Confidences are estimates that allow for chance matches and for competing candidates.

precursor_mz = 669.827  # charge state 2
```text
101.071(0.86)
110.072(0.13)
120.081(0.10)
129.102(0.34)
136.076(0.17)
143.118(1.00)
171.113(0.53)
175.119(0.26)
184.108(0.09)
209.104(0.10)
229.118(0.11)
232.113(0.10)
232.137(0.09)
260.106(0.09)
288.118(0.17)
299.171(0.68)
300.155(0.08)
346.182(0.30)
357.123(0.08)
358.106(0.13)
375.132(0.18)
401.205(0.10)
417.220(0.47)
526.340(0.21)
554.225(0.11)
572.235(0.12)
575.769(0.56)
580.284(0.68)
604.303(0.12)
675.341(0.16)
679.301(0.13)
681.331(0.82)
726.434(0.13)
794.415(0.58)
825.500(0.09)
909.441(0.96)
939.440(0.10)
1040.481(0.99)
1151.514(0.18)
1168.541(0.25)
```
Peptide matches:
1. GIQMDLTYAGNR, probability 99%
Monoisotopic mass: 1337.6398 Da
Bonds covered: 9 of 11
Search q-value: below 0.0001
Taxon: Paracoccus denitrificans
Measured neutral mass: 1337.639 Da
Order taken from the database: G1-I2, G10-N11
Fragment assignments:
143.118	a2
1040.481	y9
909.441	y8
101.071	immonium Q
681.331	y6
299.171	b3
580.284	y5
794.415	y7
575.769	y10-H2O^2+
171.113	b2
417.220	y4
346.182	y3
175.119	y1
1168.541	y10
375.132	internal QMD
1151.514	y10-NH3
136.076	immonium Y
229.118	internal DL
232.113	internal QM-CO
260.106	internal QM

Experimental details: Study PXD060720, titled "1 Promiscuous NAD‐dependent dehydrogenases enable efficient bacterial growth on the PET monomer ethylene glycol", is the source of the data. The specimen is from Paracoccus denitrificans SD1. Sample details: material: cells. Enzymatic digestion was performed using trypsin. Spectra from Orbitrap Exploris 480, fragmentation method HCD.